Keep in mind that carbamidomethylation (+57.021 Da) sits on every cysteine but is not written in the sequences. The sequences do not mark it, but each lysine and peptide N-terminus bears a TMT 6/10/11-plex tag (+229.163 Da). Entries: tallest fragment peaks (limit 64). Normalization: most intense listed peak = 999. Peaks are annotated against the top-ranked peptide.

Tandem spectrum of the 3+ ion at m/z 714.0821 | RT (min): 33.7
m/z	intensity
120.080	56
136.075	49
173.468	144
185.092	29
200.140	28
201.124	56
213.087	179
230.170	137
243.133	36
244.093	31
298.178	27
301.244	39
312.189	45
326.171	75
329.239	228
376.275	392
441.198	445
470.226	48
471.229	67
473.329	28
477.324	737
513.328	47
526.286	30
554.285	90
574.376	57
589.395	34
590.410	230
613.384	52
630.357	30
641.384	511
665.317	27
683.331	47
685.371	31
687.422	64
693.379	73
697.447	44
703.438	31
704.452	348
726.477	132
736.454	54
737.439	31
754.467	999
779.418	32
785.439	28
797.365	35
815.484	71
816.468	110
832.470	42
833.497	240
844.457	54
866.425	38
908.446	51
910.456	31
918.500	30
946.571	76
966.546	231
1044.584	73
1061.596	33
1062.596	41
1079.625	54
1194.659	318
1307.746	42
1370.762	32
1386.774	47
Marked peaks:
  185.09 int(PS)
  213.09 int(PD)
  230.17 whole tag
  243.13 int(LE)
  244.09 int(EN)
  301.24 a1
  326.17 int(LPD)
  329.24 b1
  376.28 y1
  441.20 int(PDLD)
  477.32 y2
  513.33 b3
  554.29 int(PDLDL)
  590.41 y3
  613.38 a4
  641.38 b4
  685.37 y10-NH3²⁺
  687.42 y4-NH3
  704.45 y4
  726.48 a5
  736.45 b5-H2O
  737.44 b5-NH3
  754.47 b5
  815.48 y5-H2O
  816.47 y5-NH3
  833.50 y5
  946.57 y6
  966.55 b7
  1044.58 y7-NH3
  1061.60 y7
  1062.60 b8-NH3
  1079.63 b8
  1194.66 b9
  1307.75 b10
  1386.77 y10
Proposed peptides:
1. VPSQLPDLDLENLTK, 0.99
Modified residues: only the fixed ones
Chemical formula: C90[13C]8H164N20[15N]2O30
Calculated monoisotopic mass: 2139.2193 Da
Explained intensity: 83%
Bonds covered: 12 of 14
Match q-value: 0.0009

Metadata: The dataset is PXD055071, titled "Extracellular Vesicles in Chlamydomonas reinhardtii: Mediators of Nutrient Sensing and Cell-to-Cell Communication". The sample comes from Chlamydomonas reinhardtii. Sample conditions: material: extracellular vesicles from culture medium. Proteolytic enzyme: trypsin. Fragment spectra were generated by HCD and measured on Orbitrap Fusion.